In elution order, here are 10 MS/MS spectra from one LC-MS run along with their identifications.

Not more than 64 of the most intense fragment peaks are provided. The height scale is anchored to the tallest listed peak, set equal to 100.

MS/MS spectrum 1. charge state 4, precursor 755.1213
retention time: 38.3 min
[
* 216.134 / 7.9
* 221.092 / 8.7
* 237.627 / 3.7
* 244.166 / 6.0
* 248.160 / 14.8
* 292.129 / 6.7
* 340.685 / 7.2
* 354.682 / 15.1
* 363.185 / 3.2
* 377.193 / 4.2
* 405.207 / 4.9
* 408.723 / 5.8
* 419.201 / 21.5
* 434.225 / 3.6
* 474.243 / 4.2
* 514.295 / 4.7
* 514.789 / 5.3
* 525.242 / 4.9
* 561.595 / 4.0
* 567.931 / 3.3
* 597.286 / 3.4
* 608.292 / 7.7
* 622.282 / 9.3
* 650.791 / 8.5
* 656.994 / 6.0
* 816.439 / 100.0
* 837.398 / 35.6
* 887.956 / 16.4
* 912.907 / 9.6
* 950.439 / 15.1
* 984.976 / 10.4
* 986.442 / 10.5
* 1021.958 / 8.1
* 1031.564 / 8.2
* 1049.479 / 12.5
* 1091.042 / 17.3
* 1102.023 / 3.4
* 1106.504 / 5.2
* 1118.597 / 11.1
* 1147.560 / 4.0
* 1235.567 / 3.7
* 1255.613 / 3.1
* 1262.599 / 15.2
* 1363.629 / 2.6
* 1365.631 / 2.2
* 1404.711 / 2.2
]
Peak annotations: 816.439 [y7], 408.723 [y7^2+], 1031.564 [y9 +SK], 1118.597 [y10 +S], 1404.711 [y13 +SAQ], 887.956 [y17^2+], 656.994 [y19^3+ +GH], 1091.042 [y21^2+ +PD], 377.193 [b3 +RYG], 474.243 [b4 +P], 237.627 [b4^2+], 354.682 [b6^2+ +PH], 837.398 [b7 +E], 419.201 [b7^2+], 1049.479 [b9 +PD], 525.242 [b9^2+], 1106.504 [b10 +G], 622.282 [b11^2+ +H], 650.791 [b12^2+ +G], 950.439 [b18^2+], 1365.631 [b26^2+], 216.134 [int. SK], 221.092 [int. YG]
ID: RYGPPHEPDGHGLAESAQSSKPSNVMLR - strong, 90%
Chemical formula: C128H201N41O42S
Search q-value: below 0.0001
Taxon: Mus musculus
Order taken from the database: R1-G3, P5-H6, P8-D9, L13-E15, S16-Q18, S20-K21, P22-M26, L27-R28

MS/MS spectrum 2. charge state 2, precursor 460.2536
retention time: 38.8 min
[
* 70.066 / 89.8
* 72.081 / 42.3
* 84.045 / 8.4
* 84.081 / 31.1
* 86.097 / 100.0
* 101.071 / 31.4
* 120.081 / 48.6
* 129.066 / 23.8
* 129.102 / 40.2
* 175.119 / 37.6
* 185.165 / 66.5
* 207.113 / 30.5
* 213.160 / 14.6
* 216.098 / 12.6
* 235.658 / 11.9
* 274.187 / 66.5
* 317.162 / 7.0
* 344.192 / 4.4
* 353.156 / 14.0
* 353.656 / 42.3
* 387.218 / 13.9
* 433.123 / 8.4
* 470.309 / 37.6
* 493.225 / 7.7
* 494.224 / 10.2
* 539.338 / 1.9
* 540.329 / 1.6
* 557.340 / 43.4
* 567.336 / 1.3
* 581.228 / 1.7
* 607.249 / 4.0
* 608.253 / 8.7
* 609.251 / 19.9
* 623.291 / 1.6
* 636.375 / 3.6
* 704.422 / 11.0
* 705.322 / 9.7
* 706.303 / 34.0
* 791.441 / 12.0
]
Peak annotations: 175.119 [y1 +R], 274.187 [y2 +V], 470.309 [y4 +PV], 235.658 [y4^2+], 557.340 [y5 +S], 791.441 [y7 +SF], 129.066 [b2 +GA], 216.098 [b3 +S], 344.192 [y6-NH3^2+], 387.218 [y7-H2O^2+], 101.071 [a2], 70.066 [immonium P], 72.081 [immonium V], 120.081 [immonium F]
ID: GASFSPVVR - very strong, 99%
Chemical formula: C41H66N12O12
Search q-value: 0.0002
Taxon: Mus musculus
Order taken from the database: G1-A2, P6-V7

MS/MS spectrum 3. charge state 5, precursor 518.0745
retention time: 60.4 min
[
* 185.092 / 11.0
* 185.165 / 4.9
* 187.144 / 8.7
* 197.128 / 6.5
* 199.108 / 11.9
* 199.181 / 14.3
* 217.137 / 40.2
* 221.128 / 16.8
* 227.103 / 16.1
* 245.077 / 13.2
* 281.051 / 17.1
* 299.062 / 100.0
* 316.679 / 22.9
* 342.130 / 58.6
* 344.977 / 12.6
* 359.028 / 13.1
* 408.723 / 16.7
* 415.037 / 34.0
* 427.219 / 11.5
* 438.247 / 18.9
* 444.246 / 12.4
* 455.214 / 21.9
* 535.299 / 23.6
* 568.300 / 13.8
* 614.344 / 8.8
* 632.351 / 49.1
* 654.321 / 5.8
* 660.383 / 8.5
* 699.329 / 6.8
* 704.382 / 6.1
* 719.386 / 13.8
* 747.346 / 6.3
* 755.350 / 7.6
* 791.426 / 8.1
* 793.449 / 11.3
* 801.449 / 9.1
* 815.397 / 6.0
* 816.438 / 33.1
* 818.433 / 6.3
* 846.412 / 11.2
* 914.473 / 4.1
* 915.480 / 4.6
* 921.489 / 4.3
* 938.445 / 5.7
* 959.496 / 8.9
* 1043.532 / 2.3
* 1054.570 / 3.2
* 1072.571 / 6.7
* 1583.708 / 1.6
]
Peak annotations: 438.247 [y4], 535.299 [y5 +P], 632.351 [y6 +P], 316.679 [y6^2+], 719.386 [y7 +S], 816.438 [y8 +P], 408.723 [y8^2+], 217.137 [a2], 342.130 [int. PED], 455.214 [int. PEDI], 568.300 [int. PEDII]
ID: IMPEDIIINCSKDAKVPSPPPGHK - strong, 90%
Chemical formula: C114H188N30O34S2
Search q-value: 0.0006
Taxon: Mus musculus
Order taken from the database: I1-V16, P21-K24

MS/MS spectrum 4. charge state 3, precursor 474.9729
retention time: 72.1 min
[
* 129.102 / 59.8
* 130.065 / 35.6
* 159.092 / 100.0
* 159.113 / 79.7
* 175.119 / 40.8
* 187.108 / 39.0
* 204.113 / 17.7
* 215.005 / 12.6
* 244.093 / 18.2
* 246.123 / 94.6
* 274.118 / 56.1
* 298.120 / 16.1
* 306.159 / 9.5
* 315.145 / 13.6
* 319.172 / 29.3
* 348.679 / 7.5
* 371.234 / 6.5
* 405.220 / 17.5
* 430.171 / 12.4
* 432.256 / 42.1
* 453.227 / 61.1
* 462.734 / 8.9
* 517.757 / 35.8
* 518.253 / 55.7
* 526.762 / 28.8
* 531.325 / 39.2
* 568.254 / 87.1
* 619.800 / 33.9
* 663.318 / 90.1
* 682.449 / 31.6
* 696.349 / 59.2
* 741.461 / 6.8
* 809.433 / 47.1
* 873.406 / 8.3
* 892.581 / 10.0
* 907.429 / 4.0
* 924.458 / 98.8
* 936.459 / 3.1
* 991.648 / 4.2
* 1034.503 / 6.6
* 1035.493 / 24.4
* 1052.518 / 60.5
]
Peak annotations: 175.119 [y1 +R], 319.172 [y3 +GS], 432.256 [y4 +I], 531.325 [y5 +V], 741.461 [y7 +PL], 371.234 [y7^2+], 682.449 [b6], 892.581 [b8 +PL], 991.648 [b9 +V]
ID: KVILDLPLVIGSR - strong, 90%
Chemical formula: C66H119N17O17
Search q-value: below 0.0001
Taxon: Mus musculus
Order taken from the database: K1-L6, P7-L8, G11-S12
Probably co-isolated: VSWQDLKDFMR (3+), giving 187.108 [b2], 306.159 [y2], 453.227 [y3], 568.254 [y4], 696.349 [y5], 809.433 [y6], 924.458 [y7], 1052.518 [y8]

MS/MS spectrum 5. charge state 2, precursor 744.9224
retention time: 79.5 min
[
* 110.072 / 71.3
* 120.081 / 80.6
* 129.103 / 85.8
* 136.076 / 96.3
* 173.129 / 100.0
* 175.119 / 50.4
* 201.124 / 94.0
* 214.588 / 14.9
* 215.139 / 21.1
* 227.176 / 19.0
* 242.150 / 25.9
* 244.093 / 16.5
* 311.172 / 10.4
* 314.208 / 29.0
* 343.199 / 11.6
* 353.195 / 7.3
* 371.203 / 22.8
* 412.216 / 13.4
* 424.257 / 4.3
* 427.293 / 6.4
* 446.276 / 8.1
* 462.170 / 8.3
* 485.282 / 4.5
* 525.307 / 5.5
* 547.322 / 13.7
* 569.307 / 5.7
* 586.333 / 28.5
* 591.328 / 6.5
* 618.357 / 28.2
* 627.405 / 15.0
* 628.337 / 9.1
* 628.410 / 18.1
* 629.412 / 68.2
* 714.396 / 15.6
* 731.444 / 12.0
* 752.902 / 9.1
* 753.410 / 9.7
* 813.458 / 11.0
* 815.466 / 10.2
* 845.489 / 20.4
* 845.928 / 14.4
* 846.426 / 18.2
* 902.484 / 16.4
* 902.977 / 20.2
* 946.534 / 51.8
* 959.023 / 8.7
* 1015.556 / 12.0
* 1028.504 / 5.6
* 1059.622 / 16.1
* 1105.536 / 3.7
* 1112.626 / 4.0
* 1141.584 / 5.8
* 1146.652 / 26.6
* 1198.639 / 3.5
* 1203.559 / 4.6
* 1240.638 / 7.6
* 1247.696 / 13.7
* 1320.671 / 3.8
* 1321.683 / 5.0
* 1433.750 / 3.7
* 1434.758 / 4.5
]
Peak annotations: 175.119 [y1 +R], 446.276 [y4 +SLA], 547.322 [y5 +T], 618.357 [y6 +A], 731.444 [y7 +L], 845.489 [y8 +N], 946.534 [y9 +T], 1059.622 [y10 +I], 1146.652 [y11 +S], 1247.696 [y12 +T], 242.150 [b3 +GAL], 343.199 [b4 +T], 412.216 [b5-H2O], 525.307 [b6-H2O]
ID: GALTSITNLATSLAR - very strong, 99%
Chemical formula: C63H113N19O22
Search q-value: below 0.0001
Taxon: Mus musculus
Order taken from the database: G1-L3, S12-A14

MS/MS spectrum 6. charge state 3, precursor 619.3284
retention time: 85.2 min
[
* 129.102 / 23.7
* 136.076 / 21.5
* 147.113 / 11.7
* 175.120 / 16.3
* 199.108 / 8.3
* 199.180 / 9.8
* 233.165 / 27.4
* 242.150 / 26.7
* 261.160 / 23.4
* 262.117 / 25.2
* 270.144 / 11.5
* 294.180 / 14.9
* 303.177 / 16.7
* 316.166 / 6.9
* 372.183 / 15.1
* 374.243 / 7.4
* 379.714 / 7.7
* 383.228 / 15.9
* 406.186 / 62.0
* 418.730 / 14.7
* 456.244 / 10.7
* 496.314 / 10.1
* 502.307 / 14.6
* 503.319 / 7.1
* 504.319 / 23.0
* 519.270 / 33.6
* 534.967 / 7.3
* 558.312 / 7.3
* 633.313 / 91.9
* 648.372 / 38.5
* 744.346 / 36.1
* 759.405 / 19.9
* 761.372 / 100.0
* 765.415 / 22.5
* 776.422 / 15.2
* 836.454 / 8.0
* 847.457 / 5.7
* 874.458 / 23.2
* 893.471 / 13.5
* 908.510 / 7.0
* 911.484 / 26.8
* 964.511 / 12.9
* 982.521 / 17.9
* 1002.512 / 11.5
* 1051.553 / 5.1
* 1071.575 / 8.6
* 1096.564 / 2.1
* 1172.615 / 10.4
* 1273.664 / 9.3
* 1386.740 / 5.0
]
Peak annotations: 175.120 [y1 +R], 303.177 [y3 +AG], 406.186 [y4 +C], 519.270 [y5 +L], 633.313 [y6 +N], 761.372 [y7 +Q], 874.458 [y8 +I], 1002.512 [y10 +GA], 199.108 [b2 +TP], 270.144 [b3 +A], 383.228 [b4 +I], 496.314 [b5 +L], 911.484 [b10], 982.521 [b11 +A], 744.346 [y7-NH3], 765.415 [b8-H2O], 836.454 [b9-H2O], 893.471 [b10-H2O], 964.511 [b11-H2O], 242.150 [a3]
ID: TPAILEASAGAIQNLCAGR - very strong, 99%
Chemical formula: C78H134N24O26S
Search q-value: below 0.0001
Order taken from the database: T1-P2, E6-A9, A17-G18

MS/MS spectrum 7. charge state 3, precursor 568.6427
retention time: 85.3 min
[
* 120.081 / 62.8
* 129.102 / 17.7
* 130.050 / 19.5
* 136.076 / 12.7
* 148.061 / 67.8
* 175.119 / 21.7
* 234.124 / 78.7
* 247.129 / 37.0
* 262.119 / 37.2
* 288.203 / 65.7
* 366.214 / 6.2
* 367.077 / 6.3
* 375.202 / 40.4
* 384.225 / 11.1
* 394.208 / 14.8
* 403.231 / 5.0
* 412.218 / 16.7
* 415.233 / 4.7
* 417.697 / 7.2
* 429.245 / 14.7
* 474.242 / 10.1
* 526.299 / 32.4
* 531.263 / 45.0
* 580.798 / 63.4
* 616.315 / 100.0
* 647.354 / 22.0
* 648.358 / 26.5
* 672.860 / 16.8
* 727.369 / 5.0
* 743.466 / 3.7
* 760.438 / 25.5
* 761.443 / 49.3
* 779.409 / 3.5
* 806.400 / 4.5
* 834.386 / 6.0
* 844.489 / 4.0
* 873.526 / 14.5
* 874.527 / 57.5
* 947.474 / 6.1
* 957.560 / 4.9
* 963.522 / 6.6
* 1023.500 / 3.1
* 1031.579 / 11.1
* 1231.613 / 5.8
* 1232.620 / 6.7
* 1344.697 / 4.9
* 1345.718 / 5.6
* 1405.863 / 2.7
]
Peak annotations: 148.061 [y1 +E], 247.129 [y2 +V], 834.386 [b7], 417.697 [b7^2+], 947.474 [b8 +I], 474.242 [b8^2+], 531.263 [b9^2+ +N], 580.798 [b10^2+ +V], 1231.613 [b11 +A], 616.315 [b11^2+], 1344.697 [b12 +L], 672.860 [b12^2+], 130.050 [y1-H2O], 806.400 [a7], 1232.620 [b11 13C]
ID: HMIDLSHINVALIVE - very strong, 99%
Chemical formula: C76H126N20O22S
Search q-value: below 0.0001
Taxon: Mus musculus
Order taken from the database: H1-H7
Probably co-isolated: NFLLIMDIR (2+), giving 175.119 [y1], 262.119 [b2], 288.203 [y2], 375.202 [b3], 403.231 [y3], 647.354 [y5], 760.438 [y6], 873.526 [y7]

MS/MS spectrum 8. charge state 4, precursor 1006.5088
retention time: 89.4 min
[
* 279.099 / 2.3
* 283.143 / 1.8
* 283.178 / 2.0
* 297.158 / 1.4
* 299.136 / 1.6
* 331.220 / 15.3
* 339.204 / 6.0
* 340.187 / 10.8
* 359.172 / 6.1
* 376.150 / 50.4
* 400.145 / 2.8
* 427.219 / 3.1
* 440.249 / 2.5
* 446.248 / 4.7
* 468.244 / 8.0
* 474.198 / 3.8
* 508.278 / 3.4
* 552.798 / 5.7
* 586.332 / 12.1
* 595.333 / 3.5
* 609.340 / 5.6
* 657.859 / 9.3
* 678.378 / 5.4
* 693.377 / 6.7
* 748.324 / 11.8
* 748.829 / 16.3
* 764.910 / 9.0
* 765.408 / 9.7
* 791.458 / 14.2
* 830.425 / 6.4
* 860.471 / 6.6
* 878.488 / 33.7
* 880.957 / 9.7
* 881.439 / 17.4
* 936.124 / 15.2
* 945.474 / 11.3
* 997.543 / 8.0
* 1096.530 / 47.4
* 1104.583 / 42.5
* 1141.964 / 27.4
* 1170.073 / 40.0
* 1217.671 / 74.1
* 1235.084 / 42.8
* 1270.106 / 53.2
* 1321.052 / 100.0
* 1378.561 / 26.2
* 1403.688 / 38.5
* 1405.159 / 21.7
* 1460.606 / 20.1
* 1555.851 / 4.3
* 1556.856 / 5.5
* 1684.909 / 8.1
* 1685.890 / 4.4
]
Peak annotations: 764.910 [y15^2+], 830.425 [y16^2+ +M], 880.957 [y17^2+ +T], 945.474 [y18^2+ +E], 1096.530 [y21^2+ +STN], 1170.073 [y22^2+ +F], 1270.106 [y24^2+ +AE], 1403.688 [y27^2+ +PAV], 936.124 [y27^3+], 678.378 [b5], 791.458 [b6 +L], 878.488 [b7 +S], 1104.583 [b9 +PE], 552.798 [b9^2+], 1217.671 [b10 +L], 609.340 [b10^2+], 657.859 [b11^2+ +P], 693.377 [b12^2+ +A], 1555.851 [b14 +VA], 1684.909 [b15 +E], 860.471 [b7-H2O], 339.204 [int. PAVA], 340.187 [int. PEL], 427.219 [int. LSPE], 468.244 [int. PAVAE], 508.278 [int. PELPA], 765.408 [y15^2+ 13C], 1556.856 [b14 13C]
ID: FRLNFLSPELPAVAEFSTNETMGHSADRLAAAFAVSR - strong, 90%
Chemical formula: C179H276N50O54S
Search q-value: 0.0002
Taxon: Mus musculus
Order taken from the database: F1-F5, P8-E9, S17-N19, G23-R37

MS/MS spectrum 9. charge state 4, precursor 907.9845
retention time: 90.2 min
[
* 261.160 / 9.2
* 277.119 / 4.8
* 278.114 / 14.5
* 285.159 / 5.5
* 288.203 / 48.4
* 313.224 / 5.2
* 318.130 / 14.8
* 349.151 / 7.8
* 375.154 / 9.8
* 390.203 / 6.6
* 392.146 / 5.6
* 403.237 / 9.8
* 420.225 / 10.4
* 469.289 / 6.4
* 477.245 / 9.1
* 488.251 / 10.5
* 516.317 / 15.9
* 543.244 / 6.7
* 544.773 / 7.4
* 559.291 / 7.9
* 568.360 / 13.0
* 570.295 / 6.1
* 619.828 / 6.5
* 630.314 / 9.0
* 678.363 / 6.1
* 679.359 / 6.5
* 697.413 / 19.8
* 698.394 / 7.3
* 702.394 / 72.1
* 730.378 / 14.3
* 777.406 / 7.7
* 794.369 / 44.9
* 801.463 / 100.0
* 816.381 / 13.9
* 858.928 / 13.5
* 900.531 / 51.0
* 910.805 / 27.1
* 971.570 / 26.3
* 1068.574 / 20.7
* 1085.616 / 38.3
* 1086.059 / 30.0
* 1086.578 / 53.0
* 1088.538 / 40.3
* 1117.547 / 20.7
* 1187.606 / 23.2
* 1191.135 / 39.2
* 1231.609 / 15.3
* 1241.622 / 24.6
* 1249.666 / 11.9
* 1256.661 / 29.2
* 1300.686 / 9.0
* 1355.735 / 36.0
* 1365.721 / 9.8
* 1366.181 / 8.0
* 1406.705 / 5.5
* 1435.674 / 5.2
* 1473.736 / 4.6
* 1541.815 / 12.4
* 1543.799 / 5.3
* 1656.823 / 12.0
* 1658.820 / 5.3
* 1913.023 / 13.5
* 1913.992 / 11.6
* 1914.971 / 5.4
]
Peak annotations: 288.203 [y2 +LR], 403.237 [y3 +D], 516.317 [y4 +L], 702.394 [y5 +W], 801.463 [y6 +V], 900.531 [y7 +V], 971.570 [y8 +A], 1085.616 [y9 +N], 1256.661 [b12], 1355.735 [b13 +V], 678.363 [b13^2+], 1541.815 [b14 +W], 1656.823 [b15 +D], 1086.059 [b20^2+], 1191.135 [b22^2+ +PL], 1068.574 [y9-NH3], 570.295 [b11-H2O^2+], 619.828 [b12-H2O^2+], 278.114 [int. YN], 285.159 [int. NAV], 349.151 [int. YNA], 488.251 [int. RETT], 559.291 [int. PLYNA]
ID: AIGVSNQRETTVVWDKVTGEPLYNAVVWLDLR - strong, 90%
Chemical formula: C164H258N44O49
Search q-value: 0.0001
Taxon: Mus musculus
Order taken from the database: A1-V12, K16-E20, P21-L22, L31-R32

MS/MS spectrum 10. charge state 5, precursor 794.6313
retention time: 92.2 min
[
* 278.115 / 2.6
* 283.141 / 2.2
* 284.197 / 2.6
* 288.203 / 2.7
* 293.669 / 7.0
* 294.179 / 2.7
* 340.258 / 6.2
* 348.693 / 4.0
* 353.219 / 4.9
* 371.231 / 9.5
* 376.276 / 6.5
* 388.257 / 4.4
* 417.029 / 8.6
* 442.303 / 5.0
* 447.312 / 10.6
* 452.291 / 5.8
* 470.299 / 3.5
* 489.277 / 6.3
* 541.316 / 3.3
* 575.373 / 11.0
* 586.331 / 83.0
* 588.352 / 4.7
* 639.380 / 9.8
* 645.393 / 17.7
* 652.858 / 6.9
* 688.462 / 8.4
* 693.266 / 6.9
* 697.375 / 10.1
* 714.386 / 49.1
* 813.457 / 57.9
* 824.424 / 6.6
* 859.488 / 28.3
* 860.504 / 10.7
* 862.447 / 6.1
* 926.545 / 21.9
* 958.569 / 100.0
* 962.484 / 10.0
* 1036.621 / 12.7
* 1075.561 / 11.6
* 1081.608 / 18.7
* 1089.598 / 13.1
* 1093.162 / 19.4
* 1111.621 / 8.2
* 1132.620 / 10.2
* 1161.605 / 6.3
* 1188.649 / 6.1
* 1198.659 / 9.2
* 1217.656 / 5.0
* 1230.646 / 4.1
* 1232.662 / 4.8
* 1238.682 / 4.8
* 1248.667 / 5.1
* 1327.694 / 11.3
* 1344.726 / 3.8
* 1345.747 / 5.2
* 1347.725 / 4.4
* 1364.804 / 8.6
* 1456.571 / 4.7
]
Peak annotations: 388.257 [y3 +LQK], 645.393 [y6 +GSL], 859.488 [y8 +DV], 958.569 [y9 +V], 1089.598 [y10 +M], 1217.656 [y12 +GA], 340.258 [b3 +LLL], 541.316 [b15^3+], 1075.561 [b20^2+], 1188.649 [b22^2+ +LI], 371.231 [y3-NH3], 284.197 [int. GLI]
ID: LLLPTPTIKQESKDGEENVGLIVYNGAMVDVGSLLQK - strong, 90%
Chemical formula: C176H294N44O57S
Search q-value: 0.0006
Taxon: Mus musculus
Order taken from the database: P4-G15, E16-G20, V23-N25, G26-A27, D30-V31, G32-L34, L35-K37

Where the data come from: Organism of origin: Mus musculus. Conditions of this sample: material: nuclear extract; extract: GFP-trap immunoprecipitate. Peptides were produced with trypsin as the protease. Acquisition: HCD on Q Exactive HF-X.